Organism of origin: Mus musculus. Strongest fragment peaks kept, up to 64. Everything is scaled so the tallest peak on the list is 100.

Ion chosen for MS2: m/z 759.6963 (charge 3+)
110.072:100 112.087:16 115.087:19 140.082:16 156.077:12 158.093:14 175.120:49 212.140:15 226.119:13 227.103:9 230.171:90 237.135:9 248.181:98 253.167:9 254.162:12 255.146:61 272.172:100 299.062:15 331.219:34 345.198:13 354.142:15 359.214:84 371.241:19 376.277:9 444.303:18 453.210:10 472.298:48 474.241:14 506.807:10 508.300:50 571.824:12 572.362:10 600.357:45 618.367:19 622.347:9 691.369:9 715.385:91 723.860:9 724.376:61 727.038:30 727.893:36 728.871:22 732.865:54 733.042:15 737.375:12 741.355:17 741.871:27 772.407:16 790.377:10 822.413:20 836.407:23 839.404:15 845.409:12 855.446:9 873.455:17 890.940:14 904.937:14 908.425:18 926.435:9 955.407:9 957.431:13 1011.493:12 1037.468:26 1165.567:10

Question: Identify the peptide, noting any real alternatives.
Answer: [TMT6plex]-EIQN[Deamidated]GTLRES[Phospho]DSEHVPR (confidence 98%)

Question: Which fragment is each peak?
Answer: 175.120 y_1 | 272.172 y_2 | 371.241 y_3 | 508.300 y_4 | 724.376 y_6 | 839.404 y_7 | 359.214 b_1 | 472.298 b_2 | 600.357 b_3 | 715.385 b_4 | 772.407 b_5 | 873.455 b_6 | 571.824 b_8 2+ | 158.093 y_1-NH3 | 254.162 y_2-H2O | 255.146 y_2-NH3 | 908.425 y_8-H3PO4 | 1037.468 y_9-H3PO4 | 732.865 y_13-H3PO4 2+ | 790.377 y_14-H3PO4 2+ | 855.446 b_6-H2O | 836.407 b_13-H3PO4 2+ | 904.937 b_14-H3PO4 2+ | 331.219 a_1 | 444.303 a_2 | 572.362 a_3 | 727.038 precursor-H3PO4 3+ | 237.135 int(HV) | 354.142 int(SEH) | 453.210 int(SEHV) | 110.072 immonium H | 112.087 immonium R-NH3 | 230.171 whole tag

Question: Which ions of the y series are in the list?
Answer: y1, y2, y3, y4, y6 and y7.

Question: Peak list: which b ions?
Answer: b1, b2, b3, b4, b5, b6 and b8.